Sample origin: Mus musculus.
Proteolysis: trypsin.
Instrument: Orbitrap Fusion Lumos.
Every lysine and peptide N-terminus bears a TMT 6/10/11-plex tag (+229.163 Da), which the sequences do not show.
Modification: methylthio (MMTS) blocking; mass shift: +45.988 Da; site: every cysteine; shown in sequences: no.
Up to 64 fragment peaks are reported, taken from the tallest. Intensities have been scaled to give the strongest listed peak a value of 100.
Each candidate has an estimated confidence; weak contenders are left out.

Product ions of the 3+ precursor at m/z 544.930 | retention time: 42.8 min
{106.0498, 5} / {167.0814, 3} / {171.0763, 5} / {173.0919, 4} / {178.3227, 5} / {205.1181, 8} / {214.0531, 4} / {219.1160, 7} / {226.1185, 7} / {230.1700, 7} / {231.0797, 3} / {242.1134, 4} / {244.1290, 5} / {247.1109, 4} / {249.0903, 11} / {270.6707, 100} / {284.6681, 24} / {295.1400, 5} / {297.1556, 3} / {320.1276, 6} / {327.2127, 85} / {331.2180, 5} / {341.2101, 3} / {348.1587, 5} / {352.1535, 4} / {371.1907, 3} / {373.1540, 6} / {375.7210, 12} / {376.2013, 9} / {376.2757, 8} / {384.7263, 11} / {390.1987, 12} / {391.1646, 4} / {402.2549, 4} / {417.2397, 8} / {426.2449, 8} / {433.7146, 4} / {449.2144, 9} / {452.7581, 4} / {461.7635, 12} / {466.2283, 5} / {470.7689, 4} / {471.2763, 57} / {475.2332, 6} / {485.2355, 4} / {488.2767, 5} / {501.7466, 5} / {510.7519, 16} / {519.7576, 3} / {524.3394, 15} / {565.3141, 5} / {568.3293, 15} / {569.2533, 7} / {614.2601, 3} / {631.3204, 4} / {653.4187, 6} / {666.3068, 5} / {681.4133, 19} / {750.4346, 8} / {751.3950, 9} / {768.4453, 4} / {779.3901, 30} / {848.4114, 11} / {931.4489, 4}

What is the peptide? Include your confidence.
TAS(+79.97)PLSTAAATM(+15.99)VS (prob. 0.99)

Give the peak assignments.
y1 106.05, y2 205.12, internal TAA-H2O 226.12, tag ion 230.17, internal TAA 244.13, internal ATM(+15.99) 320.13, b1 331.22, internal TM(+15.99)V 348.16, y3 352.15, internal AATM(+15.99) 391.16, b2 402.25, b3-H3PO4 471.28, b4-H3PO4 568.33, b3 569.25, b4 666.31, b5-H3PO4 681.41, a5 751.40, b6-H3PO4 768.45, b5 779.39, b6-H2O 848.41

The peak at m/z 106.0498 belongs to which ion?
Ion y1 is the peak at m/z 106.0498: the last residue (S), charge 1+.